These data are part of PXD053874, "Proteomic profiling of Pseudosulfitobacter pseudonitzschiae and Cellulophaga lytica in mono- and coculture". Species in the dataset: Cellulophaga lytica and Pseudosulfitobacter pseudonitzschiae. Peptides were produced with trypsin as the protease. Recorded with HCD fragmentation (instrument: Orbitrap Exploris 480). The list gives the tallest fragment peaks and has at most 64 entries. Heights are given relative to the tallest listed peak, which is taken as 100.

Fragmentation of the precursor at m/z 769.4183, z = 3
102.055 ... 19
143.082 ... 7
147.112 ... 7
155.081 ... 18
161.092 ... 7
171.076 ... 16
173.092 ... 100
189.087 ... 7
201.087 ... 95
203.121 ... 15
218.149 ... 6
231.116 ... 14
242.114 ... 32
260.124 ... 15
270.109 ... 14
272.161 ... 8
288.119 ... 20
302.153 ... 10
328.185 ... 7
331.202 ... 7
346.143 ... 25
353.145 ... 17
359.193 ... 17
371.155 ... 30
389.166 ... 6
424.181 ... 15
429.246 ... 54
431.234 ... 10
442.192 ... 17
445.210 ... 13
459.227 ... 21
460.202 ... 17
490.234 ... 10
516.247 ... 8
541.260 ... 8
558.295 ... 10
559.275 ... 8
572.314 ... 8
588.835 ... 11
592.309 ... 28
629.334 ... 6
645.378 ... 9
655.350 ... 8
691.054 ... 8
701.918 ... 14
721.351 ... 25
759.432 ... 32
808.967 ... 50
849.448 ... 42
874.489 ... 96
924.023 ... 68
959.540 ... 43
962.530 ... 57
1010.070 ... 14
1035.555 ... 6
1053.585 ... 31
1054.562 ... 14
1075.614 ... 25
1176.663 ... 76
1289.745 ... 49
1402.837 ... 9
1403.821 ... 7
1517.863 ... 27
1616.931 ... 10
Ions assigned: 147.112 [y1+ +K], 218.149 [y2+ +A], 429.246 [y4+ +PN], 592.309 [y5+ +Y], 721.351 [y6+ +E], 849.448 [y7+ +K], 962.530 [y8+ +L], 1075.614 [y9+ +I], 1176.663 [y10+ +T], 588.835 [y10++], 1289.745 [y11+ +I], 645.378 [y11++], 1402.837 [y12+ +I], 701.918 [y12++], 1517.863 [y13+ +D], 759.432 [y13++], 1616.931 [y14+ +V], 808.967 [y14++], 874.489 [y15++ +M], 924.023 [y16++ +V], 959.540 [y17++ +A], 1010.070 [y18++ +T], 1053.585 [y19++ +S], 201.087 [b2+ +AE], 288.119 [b3+ +S], 389.166 [b4+ +T], 460.202 [b5+ +A], 559.275 [b6+ +V], 270.109 [b3-H2O+], 371.155 [b4-H2O+], 442.192 [b5-H2O+], 541.260 [b6-H2O+], 173.092 [a2+], 260.124 [a3+], 161.092 [internal-ST-CO], 171.076 [internal-ST-H2O], 189.087 [internal-ST], 203.121 [internal-VM-CO], 231.116 [internal-VM], 272.161 [internal-TAV], 302.153 [internal-AVM], 328.185 [internal-VDI], 346.143 [internal-MVD], 359.193 [internal-STAV], 445.210 [internal-VMVD], 459.227 [internal-MVDI], 102.055 [immonium E]
Sequence: AESTAVMVDIITILKEYPNAK
Posterior probability: 0.99
PTMs: none
Explained intensity: 87%
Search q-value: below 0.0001
Protein: OmpA/MotB domain protein (Celly_1243, F0RGP2)
Order not shown by the fragments: A1-E2, P18-N19